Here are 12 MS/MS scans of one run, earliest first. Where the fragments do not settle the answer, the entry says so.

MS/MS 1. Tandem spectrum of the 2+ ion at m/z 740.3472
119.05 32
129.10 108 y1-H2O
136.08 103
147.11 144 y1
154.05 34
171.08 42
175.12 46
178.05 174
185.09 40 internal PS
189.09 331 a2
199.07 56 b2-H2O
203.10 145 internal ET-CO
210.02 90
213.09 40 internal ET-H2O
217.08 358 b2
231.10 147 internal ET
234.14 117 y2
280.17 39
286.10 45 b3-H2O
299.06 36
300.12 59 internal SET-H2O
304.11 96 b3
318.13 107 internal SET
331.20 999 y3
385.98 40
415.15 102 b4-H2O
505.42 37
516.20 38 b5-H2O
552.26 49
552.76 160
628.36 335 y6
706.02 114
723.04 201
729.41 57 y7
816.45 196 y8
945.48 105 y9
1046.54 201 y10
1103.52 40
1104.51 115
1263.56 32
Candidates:
- SESETESTPSIPSK isolated at M+1, probability 99%
Order taken from the database: S1-E2, P9-I11

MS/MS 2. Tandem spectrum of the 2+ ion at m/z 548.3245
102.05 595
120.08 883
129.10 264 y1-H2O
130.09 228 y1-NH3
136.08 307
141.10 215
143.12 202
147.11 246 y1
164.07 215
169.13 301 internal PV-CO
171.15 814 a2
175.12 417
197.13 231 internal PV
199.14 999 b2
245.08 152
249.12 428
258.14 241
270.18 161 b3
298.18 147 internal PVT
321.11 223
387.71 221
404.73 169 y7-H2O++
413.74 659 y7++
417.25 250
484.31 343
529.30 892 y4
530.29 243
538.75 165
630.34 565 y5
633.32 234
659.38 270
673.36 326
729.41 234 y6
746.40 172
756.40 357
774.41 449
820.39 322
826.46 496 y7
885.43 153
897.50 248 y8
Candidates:
- VVAPVTPVE[Carbamidomethyl]K, probability 45%

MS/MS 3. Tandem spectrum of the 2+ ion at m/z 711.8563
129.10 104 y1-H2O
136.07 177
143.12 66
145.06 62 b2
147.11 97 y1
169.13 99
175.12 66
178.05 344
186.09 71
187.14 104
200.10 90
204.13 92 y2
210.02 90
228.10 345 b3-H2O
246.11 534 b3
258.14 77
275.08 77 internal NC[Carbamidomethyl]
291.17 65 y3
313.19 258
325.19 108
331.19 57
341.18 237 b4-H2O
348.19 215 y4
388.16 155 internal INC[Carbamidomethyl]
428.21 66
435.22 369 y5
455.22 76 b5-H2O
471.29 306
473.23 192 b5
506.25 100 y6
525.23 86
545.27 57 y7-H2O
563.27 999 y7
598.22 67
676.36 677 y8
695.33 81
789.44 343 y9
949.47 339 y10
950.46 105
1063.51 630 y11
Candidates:
- SGTINC[Carbamidomethyl]LIGASGSGK isolated at M+1, probability 99%
Order taken from the database: S1-G2

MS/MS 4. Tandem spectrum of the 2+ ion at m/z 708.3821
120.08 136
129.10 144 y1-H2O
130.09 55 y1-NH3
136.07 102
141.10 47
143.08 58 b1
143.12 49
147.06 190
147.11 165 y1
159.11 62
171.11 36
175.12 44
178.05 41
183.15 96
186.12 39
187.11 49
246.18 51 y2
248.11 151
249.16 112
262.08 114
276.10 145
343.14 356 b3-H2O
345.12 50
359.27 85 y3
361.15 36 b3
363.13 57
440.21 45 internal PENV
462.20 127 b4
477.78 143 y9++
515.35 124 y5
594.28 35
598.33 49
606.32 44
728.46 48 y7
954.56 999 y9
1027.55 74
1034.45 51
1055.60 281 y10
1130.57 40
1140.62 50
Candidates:
- [Carbamyl]-VSMTPENVGVLVK, probability 60%

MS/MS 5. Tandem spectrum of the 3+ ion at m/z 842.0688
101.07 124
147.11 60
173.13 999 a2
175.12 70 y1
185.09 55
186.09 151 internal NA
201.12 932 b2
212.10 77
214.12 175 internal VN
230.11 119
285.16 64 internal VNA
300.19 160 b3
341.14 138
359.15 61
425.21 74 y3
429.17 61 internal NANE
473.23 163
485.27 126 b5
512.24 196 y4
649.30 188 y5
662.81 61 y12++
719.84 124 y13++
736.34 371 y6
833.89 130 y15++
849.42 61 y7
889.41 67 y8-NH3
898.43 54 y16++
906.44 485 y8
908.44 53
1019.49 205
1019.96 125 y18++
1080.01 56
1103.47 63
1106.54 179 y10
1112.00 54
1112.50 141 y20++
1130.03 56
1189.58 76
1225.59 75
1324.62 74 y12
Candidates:
- SLVNANEQ[Deamidated]DLNAM[Oxidation]SIGLSHSYSR isolated at M+1, probability 35%
- SLVNAN[Deamidated]EQDLNAM[Oxidation]SIGLSHSYSR isolated at M+1, probability 30%
- SLVNANEQDLNAM[Oxidation]SIGLSHSYSR isolated at M+2, probability 20%
Either deamidation, or the instrument picked a heavier isotope.

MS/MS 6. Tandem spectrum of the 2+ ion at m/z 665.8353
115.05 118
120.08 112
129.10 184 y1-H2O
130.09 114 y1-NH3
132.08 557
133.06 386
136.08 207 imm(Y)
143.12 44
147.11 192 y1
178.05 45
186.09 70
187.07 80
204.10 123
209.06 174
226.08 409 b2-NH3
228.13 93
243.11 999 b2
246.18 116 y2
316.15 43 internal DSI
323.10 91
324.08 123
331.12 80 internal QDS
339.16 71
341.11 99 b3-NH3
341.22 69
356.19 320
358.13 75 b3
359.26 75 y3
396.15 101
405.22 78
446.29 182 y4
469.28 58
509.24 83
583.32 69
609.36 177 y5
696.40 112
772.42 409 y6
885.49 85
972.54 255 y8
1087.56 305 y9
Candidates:
- NQDSIYYSLVK isolated at M+1, probability 90%
Order taken from the database: N1-Q2, S4-I5

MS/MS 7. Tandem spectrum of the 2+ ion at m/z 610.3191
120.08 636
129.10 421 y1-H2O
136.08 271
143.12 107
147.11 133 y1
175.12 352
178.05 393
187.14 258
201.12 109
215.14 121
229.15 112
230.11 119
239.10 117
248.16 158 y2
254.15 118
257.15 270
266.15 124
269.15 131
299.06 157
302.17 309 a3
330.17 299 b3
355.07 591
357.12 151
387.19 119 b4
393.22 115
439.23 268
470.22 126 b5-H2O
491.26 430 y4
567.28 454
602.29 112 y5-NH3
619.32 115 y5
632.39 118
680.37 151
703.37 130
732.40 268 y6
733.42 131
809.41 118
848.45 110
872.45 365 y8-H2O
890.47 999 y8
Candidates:
- [Formyl]-STIGTIQGWTK, probability 80%
- S[Formyl]TIGTIQGWTK, probability 5%
Same sequence; the site is what is uncertain.

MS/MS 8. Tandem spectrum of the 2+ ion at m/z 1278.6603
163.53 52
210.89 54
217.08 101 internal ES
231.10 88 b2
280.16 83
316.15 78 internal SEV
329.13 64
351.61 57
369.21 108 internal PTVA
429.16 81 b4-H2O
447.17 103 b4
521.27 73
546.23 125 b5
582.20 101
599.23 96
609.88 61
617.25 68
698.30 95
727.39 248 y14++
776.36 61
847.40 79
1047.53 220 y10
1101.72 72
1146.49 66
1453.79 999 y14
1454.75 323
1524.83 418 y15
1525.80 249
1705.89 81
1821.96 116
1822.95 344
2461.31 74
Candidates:
- TESEVSTPTVAPPVISLADNADTIK isolated at M+1, probability 90%
Order taken from the database: T1-E2, S3-E4, S6-V10, P12-I15, S16-K25

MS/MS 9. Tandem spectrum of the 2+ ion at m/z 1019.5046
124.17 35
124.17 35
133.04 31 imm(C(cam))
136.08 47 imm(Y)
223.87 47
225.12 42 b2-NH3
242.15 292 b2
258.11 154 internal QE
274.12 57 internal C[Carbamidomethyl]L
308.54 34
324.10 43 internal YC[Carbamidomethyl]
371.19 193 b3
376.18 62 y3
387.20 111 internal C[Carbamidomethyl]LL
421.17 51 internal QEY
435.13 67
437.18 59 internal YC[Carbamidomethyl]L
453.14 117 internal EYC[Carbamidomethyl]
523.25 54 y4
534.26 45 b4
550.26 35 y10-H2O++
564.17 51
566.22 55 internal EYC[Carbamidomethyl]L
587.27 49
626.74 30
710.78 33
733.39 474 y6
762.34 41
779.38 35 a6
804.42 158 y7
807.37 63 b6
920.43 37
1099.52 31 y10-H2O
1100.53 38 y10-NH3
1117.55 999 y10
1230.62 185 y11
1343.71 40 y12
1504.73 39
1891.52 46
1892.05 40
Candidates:
- IQEYC[Carbamidomethyl]LLPSEAPLFNDK isolated at M+1, probability 99%
Order taken from the database: I1-Q2, P8-E10, P12-L13, N15-K17

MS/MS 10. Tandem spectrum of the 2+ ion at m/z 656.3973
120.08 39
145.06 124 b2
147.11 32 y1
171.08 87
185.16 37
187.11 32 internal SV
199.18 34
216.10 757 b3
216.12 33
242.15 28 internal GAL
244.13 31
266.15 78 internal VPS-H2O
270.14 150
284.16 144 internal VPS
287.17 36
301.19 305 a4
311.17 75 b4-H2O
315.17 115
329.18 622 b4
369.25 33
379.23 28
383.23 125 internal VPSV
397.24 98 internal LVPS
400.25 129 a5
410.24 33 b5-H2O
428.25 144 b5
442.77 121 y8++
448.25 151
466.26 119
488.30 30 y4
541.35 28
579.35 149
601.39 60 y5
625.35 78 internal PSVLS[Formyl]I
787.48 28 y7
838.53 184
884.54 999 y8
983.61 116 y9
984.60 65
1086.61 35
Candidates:
- SGALVPSVLS[Formyl]IIK, probability 85%
Order taken from the database: S1-G2, S7-V8, S10-I12

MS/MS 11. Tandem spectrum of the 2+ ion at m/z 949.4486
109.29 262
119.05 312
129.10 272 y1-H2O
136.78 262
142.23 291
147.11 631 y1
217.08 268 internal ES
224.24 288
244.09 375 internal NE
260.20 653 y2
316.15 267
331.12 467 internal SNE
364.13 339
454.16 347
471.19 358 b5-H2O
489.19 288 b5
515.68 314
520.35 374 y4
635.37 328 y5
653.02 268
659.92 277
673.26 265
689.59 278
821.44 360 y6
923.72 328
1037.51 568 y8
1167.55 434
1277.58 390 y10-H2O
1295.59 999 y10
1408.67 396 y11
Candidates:
- GTSNEIEESEWDFLLK isolated at M+1, probability 99%
Order taken from the database: G1-E5, S9-E10, F13-L14

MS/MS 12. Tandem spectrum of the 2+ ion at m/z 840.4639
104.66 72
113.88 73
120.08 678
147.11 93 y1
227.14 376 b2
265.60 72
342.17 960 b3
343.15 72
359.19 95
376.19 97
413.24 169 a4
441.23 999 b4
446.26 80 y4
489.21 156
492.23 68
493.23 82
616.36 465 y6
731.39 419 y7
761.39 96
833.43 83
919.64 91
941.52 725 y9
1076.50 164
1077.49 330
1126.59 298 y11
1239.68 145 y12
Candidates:
- [Formyl]-VVDVLGQPIDGLGELK, probability 85%
Order taken from the database: V1-V2, G6-Q7, P8-I9, G11-L12, G13-L15

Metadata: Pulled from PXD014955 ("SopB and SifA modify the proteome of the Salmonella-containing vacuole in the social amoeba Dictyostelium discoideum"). Species in the dataset: Dictyostelium discoideum and Salmonella enterica subsp. enterica serovar Typhimurium str. 14028S. Cleaved with trypsin. Recorded with HCD fragmentation (instrument: Q Exactive).